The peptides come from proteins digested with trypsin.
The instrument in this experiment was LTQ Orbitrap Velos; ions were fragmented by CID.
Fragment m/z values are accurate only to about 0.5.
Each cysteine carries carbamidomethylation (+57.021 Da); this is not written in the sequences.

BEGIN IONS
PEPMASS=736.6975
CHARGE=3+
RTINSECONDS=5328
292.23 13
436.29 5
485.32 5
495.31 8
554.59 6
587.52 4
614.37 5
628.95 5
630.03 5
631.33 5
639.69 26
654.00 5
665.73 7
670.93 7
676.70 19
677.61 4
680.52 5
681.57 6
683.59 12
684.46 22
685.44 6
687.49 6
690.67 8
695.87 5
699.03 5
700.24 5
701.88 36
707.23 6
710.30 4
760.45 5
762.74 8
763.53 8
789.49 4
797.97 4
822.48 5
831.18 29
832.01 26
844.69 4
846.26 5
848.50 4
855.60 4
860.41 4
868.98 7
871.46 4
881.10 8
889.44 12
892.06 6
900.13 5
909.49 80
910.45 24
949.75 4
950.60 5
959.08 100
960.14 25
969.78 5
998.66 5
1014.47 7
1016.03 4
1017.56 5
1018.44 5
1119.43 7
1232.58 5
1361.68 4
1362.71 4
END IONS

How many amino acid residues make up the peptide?
17 amino acid residues.

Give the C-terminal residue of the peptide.
Arginine, written R.

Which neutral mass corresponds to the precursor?
That works out to 2207.071 Da: (m/z − 1.00728) × 3.

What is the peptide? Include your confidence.
YQVGVHYELTEEEK(+8.01)FYR(+10.01)
Estimated probability: 0.99
Not ruled out: -

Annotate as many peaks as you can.
292.23 = b2+ | 495.31 = y3+ | 614.37 = y4-NH3+ | 631.33 = y4+ | 639.69 = y15+++ | 681.57 = y10++ | 684.46 = b6+ | 685.44 = b6+ M+1 | 760.45 = y5+ | 789.49 = b13++ | 831.18 = y12++ | 871.46 = y6-H2O+ | 881.10 = y13++ | 889.44 = y6+ | 909.49 = y14++ | 959.08 = y15++ | 1018.44 = y7+ | 1119.43 = y8+ | 1232.58 = y9+ | 1361.68 = y10+ | 1362.71 = y10+ M+1

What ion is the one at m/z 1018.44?
Peak m/z 1018.44 -> y7+: the last 7 residues (EEEKFYR), charge 1+.

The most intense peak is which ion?
The signal at m/z 959.08 is annotated y15++: the last 15 residues (VGVHYELTEEEKFYR), charge 2+.

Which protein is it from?
Cytoplasmic dynein 1 heavy chain 1 (DYNC1H1, Q14204), residues 1004 to 1020.